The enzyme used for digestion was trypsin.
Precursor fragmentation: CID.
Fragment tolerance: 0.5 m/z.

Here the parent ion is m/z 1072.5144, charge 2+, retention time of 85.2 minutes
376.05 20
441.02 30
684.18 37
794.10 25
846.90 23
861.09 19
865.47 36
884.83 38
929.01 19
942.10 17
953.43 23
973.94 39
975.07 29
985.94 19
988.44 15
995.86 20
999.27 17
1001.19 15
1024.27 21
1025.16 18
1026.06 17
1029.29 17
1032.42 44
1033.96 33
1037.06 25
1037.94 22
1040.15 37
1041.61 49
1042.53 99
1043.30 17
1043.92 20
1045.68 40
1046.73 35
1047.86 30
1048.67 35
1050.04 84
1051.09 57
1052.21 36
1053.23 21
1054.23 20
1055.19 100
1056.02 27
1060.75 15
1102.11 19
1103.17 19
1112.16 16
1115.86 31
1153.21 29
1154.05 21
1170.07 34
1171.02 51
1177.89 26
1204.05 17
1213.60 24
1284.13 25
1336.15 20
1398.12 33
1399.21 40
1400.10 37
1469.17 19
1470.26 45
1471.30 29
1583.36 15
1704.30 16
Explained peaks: 441.02 y3, 684.18 y5, 1042.53 y8, 1170.07 y9, 1398.12 y11, 884.83 y15++, 376.05 b3, 861.09 b8, 1024.27 y8-H2O, 1153.21 y9-NH3, 1154.05 y9-NH3 isotope
Match: VFEVSLADLQNDEDQFFK
Probability correct: 90%
Molecular formula: C97H142N22O33 | Error: +1.5 ppm | Explained intensity: 20% | Cleavages seen: 7 of 17 | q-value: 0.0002 | Stretches of unproven order: V1-E3, V4-A7, N11-E13, D14-Q15, F16-K18